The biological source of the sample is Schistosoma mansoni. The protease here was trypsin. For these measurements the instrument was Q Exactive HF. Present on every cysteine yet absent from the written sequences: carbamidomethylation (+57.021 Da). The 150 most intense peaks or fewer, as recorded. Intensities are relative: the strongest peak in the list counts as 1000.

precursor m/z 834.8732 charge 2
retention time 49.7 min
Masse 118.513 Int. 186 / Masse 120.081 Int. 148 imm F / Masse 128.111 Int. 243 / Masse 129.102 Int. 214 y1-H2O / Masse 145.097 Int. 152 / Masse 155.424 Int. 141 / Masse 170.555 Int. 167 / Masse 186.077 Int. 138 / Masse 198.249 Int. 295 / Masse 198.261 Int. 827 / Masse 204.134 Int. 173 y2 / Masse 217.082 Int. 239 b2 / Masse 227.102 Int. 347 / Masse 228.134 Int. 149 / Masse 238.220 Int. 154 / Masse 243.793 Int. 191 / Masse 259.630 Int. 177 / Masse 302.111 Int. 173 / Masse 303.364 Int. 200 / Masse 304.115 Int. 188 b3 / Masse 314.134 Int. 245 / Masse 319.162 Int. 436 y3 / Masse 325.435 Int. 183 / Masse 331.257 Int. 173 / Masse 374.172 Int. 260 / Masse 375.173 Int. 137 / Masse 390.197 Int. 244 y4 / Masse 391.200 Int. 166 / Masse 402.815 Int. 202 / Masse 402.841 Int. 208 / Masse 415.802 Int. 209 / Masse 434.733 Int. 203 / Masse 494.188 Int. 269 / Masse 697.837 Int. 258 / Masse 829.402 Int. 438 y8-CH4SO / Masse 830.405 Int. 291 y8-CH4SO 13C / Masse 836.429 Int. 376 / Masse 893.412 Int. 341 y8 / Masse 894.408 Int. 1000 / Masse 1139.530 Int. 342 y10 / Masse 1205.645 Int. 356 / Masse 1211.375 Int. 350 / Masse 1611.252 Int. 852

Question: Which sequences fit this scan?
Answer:
  TDSPEFVLNEM(+15.99)AN(+0.98)GK: 98%

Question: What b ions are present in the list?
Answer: b2 and b3.

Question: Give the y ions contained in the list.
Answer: y2, y3, y4, y8 and y10.